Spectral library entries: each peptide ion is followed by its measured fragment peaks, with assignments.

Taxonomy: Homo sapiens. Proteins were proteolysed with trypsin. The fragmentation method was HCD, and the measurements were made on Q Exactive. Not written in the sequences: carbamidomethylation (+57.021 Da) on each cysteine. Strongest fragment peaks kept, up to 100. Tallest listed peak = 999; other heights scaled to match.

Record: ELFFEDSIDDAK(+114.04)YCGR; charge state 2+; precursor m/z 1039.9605
"101.072","36"
"102.056","20" (a(1))
"103.055","25"
"120.081","999" (immonium F)
"122.048","15"
"136.076","79" (immonium Y)
"158.093","19" (y(1)-NH3)
"173.129","19" (internal-SI-CO)
"175.119","106" (y(1))
"186.087","23"
"187.145","99"
"197.129","83"
"201.124","16" (internal-SI)
"203.067","18" (internal-DS)
"215.139","424" (a(2))
"217.701","17"
"225.124","84" (b(2)-H2O)
"232.141","145" (y(2))
"233.165","30" (internal-LF-CO)
"243.134","614" (b(2))
"249.124","52" (internal-FE-CO)
"259.093","15"
"261.160","41" (internal-LF)
"265.118","21"
"267.150","243" (internal-FF-CO)
"277.119","185" (internal-FE)
"293.113","52"
"295.145","175" (internal-FF)
"297.119","16"
"298.140","19" (internal-DSI-H2O)
"312.156","22"
"313.155","22"
"314.099","37" (internal-EDS-H2O)
"316.151","16" (internal-DSI)
"332.108","22" (internal-EDS)
"333.156","38"
"344.198","52"
"345.181","54"
"372.193","193" (b(3)-H2O)
"375.145","15" (y(3)-NH3)
"381.178","16"
"390.203","222" (b(3))
"392.146","109" (internal-FED)
"392.172","235" (y(3))
"401.217","16"
"406.160","23"
"416.193","15"
"421.173","25"
"424.188","78" (internal-FFE)
"427.186","21"
"429.213","23" (internal-DAK(+114.04))
"444.189","17"
"461.168","37"
"479.175","26" (internal-FEDS)
"491.268","32"
"500.357","20"
"509.278","30" (a(4))
"519.262","45" (b(4)-H2O)
"537.271","30" (b(4))
"538.207","15" (y(4)-NH3)
"539.215","69" (internal-FFED)
"546.257","14"
"553.231","21"
"555.236","366" (y(4))
"574.248","18"
"597.270","17" (y(9)-H2O++)
"608.235","22"
"625.263","20"
"626.250","20"
"629.338","49"
"637.417","16"
"648.302","21" (b(5)-H2O)
"707.303","20" (y(11)++)
"716.370","77"
"763.323","18"
"797.375","139" (y(5))
"829.454","52"
"845.364","17" (y(13)++)
"850.361","20" (b(7)-H2O)
"868.412","257" (y(6))
"918.898","16" (y(14)++)
"928.520","26"
"983.439","198" (y(7))
"1015.542","16"
"1080.450","18" (y(8)-H2O)
"1098.466","346" (y(8))
"1124.645","108"
"1125.648","145"
"1211.551","102" (y(9))
"1239.674","15"
"1240.676","29"
"1298.582","159" (y(10))
"1340.718","28"
"1341.723","46"
"1395.601","17" (y(11)-H2O)
"1413.610","143" (y(11))
"1454.811","20"
"1524.639","31" (y(12)-H2O)
"1542.653","85" (y(12))
"1689.724","40" (y(13))
Chance of being right: 99%

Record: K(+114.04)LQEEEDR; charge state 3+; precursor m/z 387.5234
"101.072","655" (immonium Q)
"102.056","626" (immonium E)
"110.072","200"
"112.088","61" (immonium R-NH3)
"115.051","481"
"115.087","90"
"116.071","364"
"126.056","144"
"127.051","133"
"129.066","234"
"129.103","700"
"130.050","131"
"130.087","368"
"136.076","105"
"141.103","496"
"144.066","468"
"147.113","701"
"158.093","181" (y(1)-NH3)
"159.077","84"
"164.621","524"
"167.082","67"
"169.061","83"
"169.097","62"
"173.056","88"
"173.093","59"
"173.129","143"
"175.119","999" (y(1))
"183.077","59"
"183.113","56"
"185.093","59"
"186.124","77"
"189.087","241"
"195.077","132"
"195.149","77"
"201.124","101"
"204.135","69"
"205.987","60"
"213.087","186"
"214.119","58"
"217.083","169"
"218.150","70"
"218.997","231"
"221.103","99"
"240.098","74"
"241.082","472"
"242.150","61"
"242.187","110"
"243.146","58"
"246.181","77"
"258.109","75"
"259.093","90"
"259.669","96"
"271.140","62"
"271.213","96"
"273.120","88" (y(2)-NH3)
"288.180","342"
"290.147","516" (y(2))
"291.167","61"
"299.209","197"
"300.167","63"
"328.235","318" (a(2))
"328.691","65"
"331.200","136"
"333.214","256"
"338.704","68"
"341.698","102"
"343.210","108"
"350.704","537"
"351.916","114"
"355.072","213"
"356.230","373" (b(2))
"359.710","171"
"367.641","77"
"369.926","106"
"370.209","90"
"373.257","66"
"379.216","125"
"385.159","78"
"389.251","73"
"394.166","181" (y(6)-H2O++)
"401.180","168" (y(3)-H2O)
"419.190","526" (y(3))
"446.273","88"
"484.290","175" (b(3))
"487.290","86"
"502.335","56"
"518.332","85"
"530.222","179" (y(4)-H2O)
"547.320","59"
"548.234","433" (y(4))
"559.358","161"
"575.353","318"
"585.350","58"
"632.375","538"
"641.255","118"
"659.266","173" (y(5)-H2O)
"661.392","166"
"677.276","512" (y(5))
"770.297","103"
"788.309","164" (y(6)-NH3)
Chance of being right: 99%